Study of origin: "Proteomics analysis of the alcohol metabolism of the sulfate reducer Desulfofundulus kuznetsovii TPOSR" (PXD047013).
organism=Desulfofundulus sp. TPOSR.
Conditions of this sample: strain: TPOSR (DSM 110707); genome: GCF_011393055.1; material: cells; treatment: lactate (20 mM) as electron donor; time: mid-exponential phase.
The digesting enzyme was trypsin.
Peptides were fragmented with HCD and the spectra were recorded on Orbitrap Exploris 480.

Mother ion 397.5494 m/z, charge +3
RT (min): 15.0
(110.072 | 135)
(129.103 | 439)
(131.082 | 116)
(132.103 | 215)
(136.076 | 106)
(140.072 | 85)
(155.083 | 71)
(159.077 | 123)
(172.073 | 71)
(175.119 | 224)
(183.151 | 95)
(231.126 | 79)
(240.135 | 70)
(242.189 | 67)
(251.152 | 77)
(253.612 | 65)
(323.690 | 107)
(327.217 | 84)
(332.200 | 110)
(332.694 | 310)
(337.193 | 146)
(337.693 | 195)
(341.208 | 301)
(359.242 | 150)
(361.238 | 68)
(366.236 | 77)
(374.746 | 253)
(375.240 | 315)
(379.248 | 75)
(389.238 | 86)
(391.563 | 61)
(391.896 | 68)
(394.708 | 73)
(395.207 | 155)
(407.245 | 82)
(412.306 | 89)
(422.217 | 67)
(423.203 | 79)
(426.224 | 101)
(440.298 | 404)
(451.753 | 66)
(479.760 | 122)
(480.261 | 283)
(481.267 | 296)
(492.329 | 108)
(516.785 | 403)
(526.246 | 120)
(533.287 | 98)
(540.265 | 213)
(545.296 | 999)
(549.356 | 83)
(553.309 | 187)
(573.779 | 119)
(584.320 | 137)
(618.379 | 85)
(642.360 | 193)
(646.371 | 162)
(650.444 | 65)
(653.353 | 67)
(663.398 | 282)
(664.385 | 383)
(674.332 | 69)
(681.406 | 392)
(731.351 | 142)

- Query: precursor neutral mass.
  Result 1189.626 Da; calc: (m/z − 1.00728) × 3.

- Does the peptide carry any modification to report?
  No, nothing to report.

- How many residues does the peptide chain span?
  11 amino acid residues.

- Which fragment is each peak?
  175.119 -> y1 | 359.242 -> y3 | 642.360 -> y6 | 481.267 -> y8++ | 516.785 -> y9++ | 159.077 -> b2 | 131.082 -> a2 | 136.076 -> imm. Y

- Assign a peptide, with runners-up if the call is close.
  TGAYRPADLAR
Confidence: secure, 99%
Probably mixed in: RGLLPLNHNR/3 at m/z 397.24, with 327.217 -> b3 | 426.224 -> y3 | 440.298 -> b4 | 540.265 -> y4 | 653.353 -> y5